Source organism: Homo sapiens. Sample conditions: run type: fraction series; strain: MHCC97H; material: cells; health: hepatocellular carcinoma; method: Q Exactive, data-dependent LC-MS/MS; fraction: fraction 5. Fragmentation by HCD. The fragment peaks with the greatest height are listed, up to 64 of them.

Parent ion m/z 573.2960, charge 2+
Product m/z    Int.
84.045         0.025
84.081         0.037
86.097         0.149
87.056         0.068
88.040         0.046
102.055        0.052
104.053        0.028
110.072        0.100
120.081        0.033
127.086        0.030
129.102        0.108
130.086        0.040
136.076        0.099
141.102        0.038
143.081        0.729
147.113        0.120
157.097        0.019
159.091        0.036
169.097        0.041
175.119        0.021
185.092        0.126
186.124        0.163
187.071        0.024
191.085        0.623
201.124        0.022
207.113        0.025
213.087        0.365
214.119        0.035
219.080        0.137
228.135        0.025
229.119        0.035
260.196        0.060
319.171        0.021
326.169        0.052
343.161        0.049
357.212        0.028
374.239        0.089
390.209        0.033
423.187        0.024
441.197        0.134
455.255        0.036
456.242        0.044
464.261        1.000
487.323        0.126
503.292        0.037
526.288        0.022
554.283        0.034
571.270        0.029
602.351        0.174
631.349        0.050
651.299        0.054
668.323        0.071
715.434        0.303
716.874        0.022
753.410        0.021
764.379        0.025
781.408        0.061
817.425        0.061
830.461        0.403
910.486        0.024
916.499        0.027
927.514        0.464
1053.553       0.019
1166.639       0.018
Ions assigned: 147.113 y1 | 260.196 y2 | 374.239 y3 | 487.323 y4 | 602.351 y5 | 715.434 y6 | 830.461 y7 | 927.514 y8 | 464.261 y8^2+ | 219.080 b2 | 129.102 y1-H2O | 130.086 y1-NH3 | 357.212 y3-NH3 | 910.486 y8-NH3 | 455.255 y8-H2O^2+ | 191.085 a2 | 185.092 internal-PD-CO | 201.124 internal-DL-CO | 213.087 internal-PD | 228.135 internal-LN | 229.119 internal-DL | 326.169 internal-PDL | 343.161 internal-DLN | 441.197 internal-PDLD | 456.242 internal-LDLN | 554.283 internal-PDLDL | 668.323 internal-PDLDLN | 84.081 imm(K-NH3) | 86.097 imm(L/I) | 87.056 imm(N) | 88.040 imm(D) | 104.053 imm(M)
Peptide: SMPDLDLNLK
Estimated probability: 0.50
Alternatives: SMPDIDLNLK (0.50)
Mass alone cannot separate the I and L versions.
Measured neutral mass: 1144.577 Da